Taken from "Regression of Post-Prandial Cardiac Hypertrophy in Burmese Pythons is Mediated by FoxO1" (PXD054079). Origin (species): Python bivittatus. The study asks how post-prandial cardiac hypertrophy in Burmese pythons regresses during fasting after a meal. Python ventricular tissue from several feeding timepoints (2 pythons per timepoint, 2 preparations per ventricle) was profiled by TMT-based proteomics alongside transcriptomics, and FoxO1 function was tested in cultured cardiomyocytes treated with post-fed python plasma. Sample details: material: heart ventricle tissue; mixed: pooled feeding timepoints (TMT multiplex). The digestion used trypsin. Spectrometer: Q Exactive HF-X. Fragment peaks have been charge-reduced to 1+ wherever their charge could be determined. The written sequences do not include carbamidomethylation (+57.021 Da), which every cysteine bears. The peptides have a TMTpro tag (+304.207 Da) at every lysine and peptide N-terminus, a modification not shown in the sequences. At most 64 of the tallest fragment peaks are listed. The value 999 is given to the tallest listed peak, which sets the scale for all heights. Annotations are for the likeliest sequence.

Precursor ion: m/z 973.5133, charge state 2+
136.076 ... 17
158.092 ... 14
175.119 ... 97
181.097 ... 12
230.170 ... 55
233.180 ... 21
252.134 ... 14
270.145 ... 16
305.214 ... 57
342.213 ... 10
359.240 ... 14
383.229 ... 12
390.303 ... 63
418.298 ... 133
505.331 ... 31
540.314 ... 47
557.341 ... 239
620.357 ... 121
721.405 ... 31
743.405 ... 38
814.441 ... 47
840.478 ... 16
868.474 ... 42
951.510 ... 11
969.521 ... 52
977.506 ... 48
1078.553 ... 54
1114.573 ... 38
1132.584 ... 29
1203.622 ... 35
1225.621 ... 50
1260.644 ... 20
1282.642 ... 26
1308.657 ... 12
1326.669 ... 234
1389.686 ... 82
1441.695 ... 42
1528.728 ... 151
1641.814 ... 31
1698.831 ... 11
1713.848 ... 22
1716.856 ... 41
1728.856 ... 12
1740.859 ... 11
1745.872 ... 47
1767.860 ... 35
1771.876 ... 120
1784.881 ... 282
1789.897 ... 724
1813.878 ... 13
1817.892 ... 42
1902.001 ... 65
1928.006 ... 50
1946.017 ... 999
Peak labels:
175.119: y1 +R
359.240: y3 +AL
557.341: y5 +PT
743.405: y7 +GE
814.441: y8 +A
977.506: y9 +Y
1078.553: y10 +T
1225.621: y11 +F
1326.669: y12 +T
1441.695: y13 +D
1528.728: y14 +S
418.298: b1 +L
505.331: b2 +S
620.357: b3 +D
721.405: b4 +T
868.474: b5 +F
969.521: b6 +T
1132.584: b7 +Y
1203.622: b8 +A
1260.644: b9 +G
1389.686: b10 +E
158.092: y1-NH3
342.213: y3-NH3
540.314: y5-NH3
1308.657: y12-H2O
951.510: b6-H2O
1114.573: b7-H2O
390.303: a1
840.478: a5
1946.017: p
252.134: int PTA-H2O
270.145: int PTA
383.229: int PTAL
136.076: imm. Y
305.214: tag ion
Match: LSDTFTYAGEPTALR, probability 99%
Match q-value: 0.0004 | Protein match: Titin (TTN, A0A9F5I8Y1) | Species: Python bivittatus | Order not fixed by the main ion series: P11-T12, A13-L14